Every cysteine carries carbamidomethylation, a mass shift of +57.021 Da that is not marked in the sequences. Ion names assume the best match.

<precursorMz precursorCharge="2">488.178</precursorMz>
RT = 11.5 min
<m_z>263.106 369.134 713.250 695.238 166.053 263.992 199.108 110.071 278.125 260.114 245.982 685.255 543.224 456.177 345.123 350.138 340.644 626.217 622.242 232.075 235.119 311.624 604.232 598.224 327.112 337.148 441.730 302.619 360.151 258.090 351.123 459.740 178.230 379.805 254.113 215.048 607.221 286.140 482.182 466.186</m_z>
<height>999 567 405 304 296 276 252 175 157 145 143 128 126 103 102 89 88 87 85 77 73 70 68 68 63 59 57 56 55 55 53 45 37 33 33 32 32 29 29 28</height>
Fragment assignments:
- 166.05: y1
- 263.11: y2
- 350.14: y3
- 607.22: y5
- 232.08: b2
- 369.13: b3
- 466.19: b4
- 626.22: b5
- 713.25: b6
- 199.11: y2-CH4SO
- 286.14: y3-CH4SO
- 543.22: y5-CH4SO
- 351.12: b3-H2O
- 695.24: b6-H2O
- 598.22: a5
- 685.26: a6
- 456.18: prec-CH4SO++
- 235.12: int. HP
- 258.09: int. PC
- 327.11: int. PCS-H2O
- 345.12: int. PCS
- 482.18: int. HPCS
- 110.07: immonium H
Best candidate: ACHPCSPM[Oxidation] - very high, 99%
Elemental formula: C37H58N12O13S3; Calculated mass: 974.3408 Da; Explained intensity: 74%; Bond coverage: 6 of 7; From protein: Receptor tyrosine-protein kinase erbB-2 (ERBB2, P04626); Protein's organism: Homo sapiens; Observed mass: 974.341 Da

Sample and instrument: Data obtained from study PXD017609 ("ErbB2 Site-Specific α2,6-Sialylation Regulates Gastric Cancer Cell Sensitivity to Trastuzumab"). Taxon: Homo sapiens. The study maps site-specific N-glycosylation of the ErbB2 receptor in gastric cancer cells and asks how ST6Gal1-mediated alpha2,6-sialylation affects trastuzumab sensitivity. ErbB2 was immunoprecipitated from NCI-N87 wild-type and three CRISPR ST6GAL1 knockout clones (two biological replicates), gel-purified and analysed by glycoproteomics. Recorded for this sample: material: ErbB2 immunoprecipitate, gel band. Digest: trypsin. Acquisition details: instrument Orbitrap Fusion, fragmentation HCD.